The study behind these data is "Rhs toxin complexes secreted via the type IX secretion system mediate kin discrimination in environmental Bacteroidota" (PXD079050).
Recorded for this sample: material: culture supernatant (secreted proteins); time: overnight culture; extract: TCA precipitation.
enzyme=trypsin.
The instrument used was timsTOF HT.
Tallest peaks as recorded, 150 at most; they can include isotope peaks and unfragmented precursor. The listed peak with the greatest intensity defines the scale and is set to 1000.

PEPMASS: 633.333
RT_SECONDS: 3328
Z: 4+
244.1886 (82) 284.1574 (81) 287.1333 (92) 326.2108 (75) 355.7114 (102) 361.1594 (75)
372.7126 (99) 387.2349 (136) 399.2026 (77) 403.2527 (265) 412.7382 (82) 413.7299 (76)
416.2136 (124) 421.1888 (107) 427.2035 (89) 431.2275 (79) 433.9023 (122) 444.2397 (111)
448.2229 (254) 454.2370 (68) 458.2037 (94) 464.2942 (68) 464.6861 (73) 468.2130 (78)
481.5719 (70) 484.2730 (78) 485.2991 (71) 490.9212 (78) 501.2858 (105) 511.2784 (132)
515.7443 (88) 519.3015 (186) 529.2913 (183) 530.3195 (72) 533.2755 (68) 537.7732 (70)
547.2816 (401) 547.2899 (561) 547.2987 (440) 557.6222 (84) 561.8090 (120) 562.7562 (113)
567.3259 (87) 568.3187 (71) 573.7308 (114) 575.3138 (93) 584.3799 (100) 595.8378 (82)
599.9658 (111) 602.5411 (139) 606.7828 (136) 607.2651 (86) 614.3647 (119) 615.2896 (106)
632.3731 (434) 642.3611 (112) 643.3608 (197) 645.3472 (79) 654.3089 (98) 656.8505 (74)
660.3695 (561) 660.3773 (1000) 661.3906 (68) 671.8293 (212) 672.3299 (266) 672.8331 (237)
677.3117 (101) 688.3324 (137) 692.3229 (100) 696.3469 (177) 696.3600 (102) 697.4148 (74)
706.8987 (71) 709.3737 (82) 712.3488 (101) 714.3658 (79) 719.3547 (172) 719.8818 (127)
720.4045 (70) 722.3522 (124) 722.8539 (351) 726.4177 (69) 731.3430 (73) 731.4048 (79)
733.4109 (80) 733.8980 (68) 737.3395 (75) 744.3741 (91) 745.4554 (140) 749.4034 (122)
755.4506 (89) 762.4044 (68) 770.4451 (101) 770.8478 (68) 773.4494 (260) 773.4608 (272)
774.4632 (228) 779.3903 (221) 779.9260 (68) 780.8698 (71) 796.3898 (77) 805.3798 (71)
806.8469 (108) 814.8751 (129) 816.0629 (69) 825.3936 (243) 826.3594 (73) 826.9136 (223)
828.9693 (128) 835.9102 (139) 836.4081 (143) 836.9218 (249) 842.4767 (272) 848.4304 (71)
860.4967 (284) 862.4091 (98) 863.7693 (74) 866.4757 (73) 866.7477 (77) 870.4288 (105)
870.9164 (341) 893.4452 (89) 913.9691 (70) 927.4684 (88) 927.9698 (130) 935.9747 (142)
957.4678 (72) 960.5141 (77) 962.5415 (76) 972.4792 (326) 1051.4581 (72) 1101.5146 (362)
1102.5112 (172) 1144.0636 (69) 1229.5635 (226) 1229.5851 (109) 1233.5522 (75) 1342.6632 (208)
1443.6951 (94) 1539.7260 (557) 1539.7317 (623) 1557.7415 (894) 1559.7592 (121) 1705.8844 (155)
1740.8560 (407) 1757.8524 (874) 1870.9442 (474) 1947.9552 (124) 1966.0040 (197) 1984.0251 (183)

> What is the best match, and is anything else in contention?
KTSMVLLSLNTLQEFEEYKEK
P(correct): 0.99
Alternatives: none found

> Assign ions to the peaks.
  284.1574 y4++
  387.2349 b7++
  416.2136 int SLNT
  448.2229 b4
  547.2899 b5
  557.6222 y13+++
  606.7828 y9-NH3++
  615.2896 y9++
  642.3611 b6-H2O
  643.3608 b6-NH3
  660.3773 b6
  671.8293 y10++
  672.3299 y10++ 13C
  672.8331 y10++ 13C2
  696.3600 y5
  706.8987 b13-NH3++
  722.3522 y11++
  755.4506 b7-H2O
  770.8478 y12-NH3++
  773.4608 b7
  774.4632 b7 13C
  779.3903 y12++
  779.9260 b14++
  825.3936 y6
  826.9136 y13-H2O++
  835.9102 y13++
  836.4081 y13++ 13C
  842.4767 b8-H2O
  860.4967 b8
  870.4288 y14-H2O++
  870.9164 y14-NH3++
  927.4684 y15-NH3++
  927.9698 y15-NH3++ 13C
  935.9747 y15++
  972.4792 y7
  1101.5146 y8
  1102.5112 y8 13C
  1229.5635 y9
  1342.6632 y10
  1443.6951 y11
  1539.7317 y12-H2O
  1557.7415 y12
  1740.8560 y14-NH3
  1757.8524 y14
  1870.9442 y15
  1966.0040 y16-H2O
  1984.0251 y16

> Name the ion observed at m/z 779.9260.
The ion b14++ accounts for m/z 779.9260: the first 14 residues (KTSMVLLSLNTLQE), charge 2+.

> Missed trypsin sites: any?
Missed sites: 2, after K1 and K19.

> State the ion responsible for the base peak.
The ion b6 gives the peak at m/z 660.3773; it corresponds to the first 6 residues (KTSMVL), charge 1+.